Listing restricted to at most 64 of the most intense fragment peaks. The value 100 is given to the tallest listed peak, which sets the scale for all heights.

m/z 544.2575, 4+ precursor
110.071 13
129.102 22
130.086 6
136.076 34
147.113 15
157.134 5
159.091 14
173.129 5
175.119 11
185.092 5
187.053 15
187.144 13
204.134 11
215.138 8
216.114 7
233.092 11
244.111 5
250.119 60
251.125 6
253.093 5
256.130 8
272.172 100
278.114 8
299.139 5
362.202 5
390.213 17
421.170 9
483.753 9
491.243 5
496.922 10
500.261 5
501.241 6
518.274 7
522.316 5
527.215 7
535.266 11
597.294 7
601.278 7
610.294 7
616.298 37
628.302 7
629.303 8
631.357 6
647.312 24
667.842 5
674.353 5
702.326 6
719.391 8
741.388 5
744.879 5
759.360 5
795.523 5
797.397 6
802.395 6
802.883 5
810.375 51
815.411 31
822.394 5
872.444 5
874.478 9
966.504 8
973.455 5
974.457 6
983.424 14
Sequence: no peptide assigned
Neutral mass: 2173.001 Da

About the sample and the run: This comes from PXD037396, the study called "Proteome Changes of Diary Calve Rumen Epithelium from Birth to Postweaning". The sample comes from Bos taurus. The study follows how the rumen epithelium of dairy calves changes in protein make-up from birth to after weaning. Male Holstein calves were sampled at day 0, 30, 60 and 90 of age, five per age. Their rumen epithelium was profiled by label-free shotgun proteomics. Sample details: strain: Holstein; material: rumen epithelium. The digesting enzyme was trypsin. Recorded with HCD fragmentation (instrument: Q Exactive HF).